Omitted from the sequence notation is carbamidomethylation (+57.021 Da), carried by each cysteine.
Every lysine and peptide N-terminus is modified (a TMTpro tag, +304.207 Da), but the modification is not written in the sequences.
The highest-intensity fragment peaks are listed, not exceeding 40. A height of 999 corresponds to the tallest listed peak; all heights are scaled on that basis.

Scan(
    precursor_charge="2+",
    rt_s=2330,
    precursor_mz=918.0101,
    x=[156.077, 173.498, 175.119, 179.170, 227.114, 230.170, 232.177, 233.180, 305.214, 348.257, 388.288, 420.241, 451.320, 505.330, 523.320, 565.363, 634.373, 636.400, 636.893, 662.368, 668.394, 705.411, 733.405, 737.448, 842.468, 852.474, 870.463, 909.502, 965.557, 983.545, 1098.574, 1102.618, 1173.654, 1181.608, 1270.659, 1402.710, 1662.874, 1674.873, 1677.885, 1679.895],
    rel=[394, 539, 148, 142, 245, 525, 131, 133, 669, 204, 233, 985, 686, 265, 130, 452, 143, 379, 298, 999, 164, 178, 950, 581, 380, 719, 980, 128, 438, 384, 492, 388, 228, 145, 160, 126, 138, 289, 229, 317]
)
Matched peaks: 305.214 cleaved tag; 420.241 b1+; 451.320 y1+; 505.330 a2+; 565.363 y2+; 634.373 a3+; 636.400 y3+; 662.368 b3+; 705.411 a4+; 733.405 b4+; 737.448 y4+; 842.468 a5+; 852.474 y5+; 870.463 b5+; 909.502 parent-NH3++; 965.557 y6+; 983.545 b6+; 1098.574 b7+; 1102.618 y7+; 1173.654 y8+; 1181.608 b8-H2O+; 1270.659 b9+
Leading candidate: DLEAHIDTANK
How sure: 99%
Alternatives: none in contention
Chemical formula: C67[13C]14H133N17[15N]4O26 | Monoisotopic mass: 1834.0082 Da | Matched intensity: 71% | Bonds covered: 9 of 10 | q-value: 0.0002 | Protein's organism: Rattus norvegicus | Measured neutral mass: 1834.006 Da | Order not fixed by the main ion series: L2-E3

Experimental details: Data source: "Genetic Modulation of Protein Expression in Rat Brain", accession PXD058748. The sample material stems from Rattus norvegicus. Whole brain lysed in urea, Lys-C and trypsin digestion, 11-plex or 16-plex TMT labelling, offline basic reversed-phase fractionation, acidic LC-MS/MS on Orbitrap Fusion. The proteins had been digested by trypsin. Precursors were fragmented using HCD; instrument: Orbitrap Fusion.